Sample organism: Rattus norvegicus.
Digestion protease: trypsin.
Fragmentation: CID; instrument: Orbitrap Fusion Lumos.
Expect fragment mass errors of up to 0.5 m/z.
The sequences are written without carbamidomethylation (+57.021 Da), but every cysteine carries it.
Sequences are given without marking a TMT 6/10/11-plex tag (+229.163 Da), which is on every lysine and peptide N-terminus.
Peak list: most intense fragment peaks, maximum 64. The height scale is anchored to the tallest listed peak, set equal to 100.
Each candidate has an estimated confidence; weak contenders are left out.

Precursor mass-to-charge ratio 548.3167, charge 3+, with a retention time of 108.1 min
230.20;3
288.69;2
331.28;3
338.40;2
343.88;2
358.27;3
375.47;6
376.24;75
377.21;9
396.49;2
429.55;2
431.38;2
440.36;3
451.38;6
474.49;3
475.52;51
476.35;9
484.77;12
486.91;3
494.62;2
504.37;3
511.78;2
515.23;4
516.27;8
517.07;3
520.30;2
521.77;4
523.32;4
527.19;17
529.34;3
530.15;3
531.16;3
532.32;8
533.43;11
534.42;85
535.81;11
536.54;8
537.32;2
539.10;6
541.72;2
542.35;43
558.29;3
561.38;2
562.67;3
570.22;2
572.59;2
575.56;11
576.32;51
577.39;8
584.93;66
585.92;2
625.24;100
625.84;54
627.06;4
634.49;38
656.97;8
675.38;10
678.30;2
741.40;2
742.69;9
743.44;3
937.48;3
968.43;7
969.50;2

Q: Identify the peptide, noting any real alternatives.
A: TYNTTSAVTVK
Probability: 99%

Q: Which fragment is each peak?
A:
- b10-H2O++, 625.24
- b8++, 534.42
- y1+, 376.24
- b9++, 584.93
- y3+, 576.32
- precursor-H2O+++, 542.35
- b10++, 634.49
- b7++, 484.77
- y9++, 575.56
- y4+, 675.38
- y1+ iso1, 377.21
- y10++, 656.97
- y3+ iso1, 577.39
- b7+, 968.43
- y3-H2O+, 558.29
- b1+, 331.28
- y1-H2O+, 358.27
- b7+ iso1, 969.50

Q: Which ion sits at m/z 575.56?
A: The peak at m/z 575.56 is y9++: the last 9 residues (NTTSAVTVK), charge 2+.

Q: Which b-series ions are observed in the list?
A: b1, b7, b8, b9 and b10.

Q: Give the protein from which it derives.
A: Large ribosomal subunit protein eL43 (Rpl37a, P61515), residues 70 to 80 (not unique: other genes encoding it, 2).

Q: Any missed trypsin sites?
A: It has none.